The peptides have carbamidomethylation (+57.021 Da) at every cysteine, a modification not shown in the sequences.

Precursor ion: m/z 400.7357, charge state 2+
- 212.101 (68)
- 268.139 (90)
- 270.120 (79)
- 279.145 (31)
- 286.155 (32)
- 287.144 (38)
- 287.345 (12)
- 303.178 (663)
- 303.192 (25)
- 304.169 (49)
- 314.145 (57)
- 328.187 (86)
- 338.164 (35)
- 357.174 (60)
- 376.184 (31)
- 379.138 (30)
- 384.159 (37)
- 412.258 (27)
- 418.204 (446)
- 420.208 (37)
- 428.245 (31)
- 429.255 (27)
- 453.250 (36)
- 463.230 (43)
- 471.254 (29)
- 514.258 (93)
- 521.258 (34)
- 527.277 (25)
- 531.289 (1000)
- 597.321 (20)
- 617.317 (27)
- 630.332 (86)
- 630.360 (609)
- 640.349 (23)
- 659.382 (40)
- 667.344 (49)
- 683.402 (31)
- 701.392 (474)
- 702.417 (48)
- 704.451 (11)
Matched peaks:
- y3-NH3, 286.155
- y3, 303.178
- internal-VLD, 328.187
- y4, 418.204
- y5-NH3, 514.258
- y5, 531.289
- y6, 630.360
- y7, 701.392
Candidate peptides:
1) VAVLDAGR | 0.99
Modifications: none
Chemical formula: C34H61N11O11
Monoisotopic mass: 799.4552 Da
Precursor mass error: +2.1 ppm
Matched intensity: 73%
Protein's organism: Caulobacter vibrioides
Observed mass: 799.457 Da
Residues whose order the peaks leave open: A6-R8

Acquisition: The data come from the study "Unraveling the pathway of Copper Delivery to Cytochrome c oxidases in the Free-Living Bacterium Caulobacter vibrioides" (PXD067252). This one is from Caulobacter vibrioides NA1000. Sample conditions: strain: NA1000; material: whole cells. Enzyme used for proteolysis: trypsin. Tandem mass spectra were obtained on timsTOF Pro.